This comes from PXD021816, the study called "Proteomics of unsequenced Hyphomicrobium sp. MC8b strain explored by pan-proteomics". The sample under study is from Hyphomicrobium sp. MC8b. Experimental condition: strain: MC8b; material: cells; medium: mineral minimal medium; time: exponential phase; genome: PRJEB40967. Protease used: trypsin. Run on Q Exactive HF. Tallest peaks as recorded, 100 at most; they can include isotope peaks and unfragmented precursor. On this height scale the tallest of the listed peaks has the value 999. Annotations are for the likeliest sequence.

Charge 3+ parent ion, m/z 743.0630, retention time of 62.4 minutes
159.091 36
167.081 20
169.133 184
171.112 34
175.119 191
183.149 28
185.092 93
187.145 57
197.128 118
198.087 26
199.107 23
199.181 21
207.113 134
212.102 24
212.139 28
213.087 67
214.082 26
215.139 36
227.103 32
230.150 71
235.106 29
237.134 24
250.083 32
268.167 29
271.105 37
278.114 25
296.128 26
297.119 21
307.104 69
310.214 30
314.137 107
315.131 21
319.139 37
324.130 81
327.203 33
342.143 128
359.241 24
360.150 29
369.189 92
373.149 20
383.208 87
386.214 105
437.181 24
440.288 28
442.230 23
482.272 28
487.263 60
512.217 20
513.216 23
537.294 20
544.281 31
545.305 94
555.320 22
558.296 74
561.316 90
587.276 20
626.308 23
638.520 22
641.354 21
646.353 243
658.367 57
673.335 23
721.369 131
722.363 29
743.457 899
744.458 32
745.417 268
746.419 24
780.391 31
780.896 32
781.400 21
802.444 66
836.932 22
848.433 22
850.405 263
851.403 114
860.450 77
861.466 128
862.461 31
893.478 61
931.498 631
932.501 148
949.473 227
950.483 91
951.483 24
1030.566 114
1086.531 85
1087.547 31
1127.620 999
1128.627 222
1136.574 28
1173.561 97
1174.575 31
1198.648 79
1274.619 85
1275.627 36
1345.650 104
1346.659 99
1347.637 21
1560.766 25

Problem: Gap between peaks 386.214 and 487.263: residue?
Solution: The difference is 101.049, which corresponds to threonine (T), residue mass 101.048.

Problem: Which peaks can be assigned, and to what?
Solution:
  175.119 y1
  185.092 a2
  213.087 b2
  296.128 b3-H2O
  314.137 b3
  327.203 int PTK
  369.189 y3-NH3
  386.214 y3
  440.288 int PTKI
  442.230 b4
  487.263 y4
  537.294 b5-H2O
  555.320 b5
  558.296 y5
  673.335 y12²⁺
  721.369 y6
  780.391 y14²⁺
  780.896 y14²⁺ M+1
  781.400 y14²⁺ M+2
  836.932 y15²⁺
  850.405 y7
  851.403 y7 M+1
  893.478 y16²⁺
  949.473 y8
  950.483 y8 M+1
  951.483 y8 M+2
  1086.531 y9
  1173.561 y10
  1174.575 y10 M+1
  1274.619 y11
  1275.627 y11 M+1
  1345.650 y12
  1346.659 y12 M+1

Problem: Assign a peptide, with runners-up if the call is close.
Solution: DPTKILTIATSHVEYATPNR
Confidence: 99%

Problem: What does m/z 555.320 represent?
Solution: Identity of m/z 555.320: b5 - the first 5 residues (DPTKI), charge 1+.